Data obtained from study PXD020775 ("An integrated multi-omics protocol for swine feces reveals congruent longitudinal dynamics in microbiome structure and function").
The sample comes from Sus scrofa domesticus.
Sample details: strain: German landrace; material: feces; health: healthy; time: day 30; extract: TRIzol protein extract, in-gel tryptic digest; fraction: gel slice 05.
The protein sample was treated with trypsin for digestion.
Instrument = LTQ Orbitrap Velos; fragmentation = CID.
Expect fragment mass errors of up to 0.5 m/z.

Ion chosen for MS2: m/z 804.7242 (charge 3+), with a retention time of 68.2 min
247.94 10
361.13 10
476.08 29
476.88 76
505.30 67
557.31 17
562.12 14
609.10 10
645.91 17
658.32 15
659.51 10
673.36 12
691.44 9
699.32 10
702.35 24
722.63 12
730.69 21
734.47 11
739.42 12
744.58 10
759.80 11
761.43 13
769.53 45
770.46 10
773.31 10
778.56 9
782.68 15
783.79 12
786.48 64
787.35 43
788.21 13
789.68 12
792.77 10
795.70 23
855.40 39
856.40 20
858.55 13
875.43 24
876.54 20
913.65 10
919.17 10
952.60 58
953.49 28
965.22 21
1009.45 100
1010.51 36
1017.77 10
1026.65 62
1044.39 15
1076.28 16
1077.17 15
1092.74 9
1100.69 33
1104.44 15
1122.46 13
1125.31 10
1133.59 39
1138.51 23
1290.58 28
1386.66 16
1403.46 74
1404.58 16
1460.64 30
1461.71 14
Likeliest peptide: NFVN(deam)GQDVNDWIGPPNNNGVIK
Assignment confidence: probable, 85%
Alternative assignments: none in contention
Mods: deamidation on N4
Chemical formula: C106H158N30O35
Monoisotopic mass: 2411.1506 Da
Precursor mass error: +0.1 ppm
Explained intensity: 61%
Peak identities:
247.94 10 ?
361.13 10 b3
476.08 29 b4
476.88 76 y9++
505.30 67 y10++ or a5
557.31 17 ?
562.12 14 y11++
609.10 10 ?
645.91 17 b11++
658.32 15 ?
659.51 10 ?
673.36 12 ?
691.44 9 ?
699.32 10 ?
702.35 24 b12++
722.63 12 ?
730.69 21 b13++
734.47 11 ?
739.42 12 ?
744.58 10 ?
759.80 11 ?
761.43 13 ?
769.53 45 y14++
770.46 10 ?
773.31 10 ?
778.56 9 ?
782.68 15 ?
783.79 12 ?
786.48 64 ?
787.35 43 ?
788.21 13 ?
789.68 12 ?
792.77 10 ?
795.70 23 ?
855.40 39 y8
856.40 20 y8 isotope
858.55 13 ?
875.43 24 b8
876.54 20 ?
913.65 10 ?
919.17 10 ?
952.60 58 y9
953.49 28 y9 isotope
965.22 21 ?
1009.45 100 y10
1010.51 36 y10 isotope
1017.77 10 ?
1026.65 62 y19++
1044.39 15 ?
1076.28 16 y20++
1077.17 15 ?
1092.74 9 ?
1100.69 33 ?
1104.44 15 b10
1122.46 13 y11
1125.31 10 ?
1133.59 39 b21++
1138.51 23 ?
1290.58 28 b11
1386.66 16 ?
1403.46 74 b12
1404.58 16 b12 isotope
1460.64 30 b13
1461.71 14 b13 isotope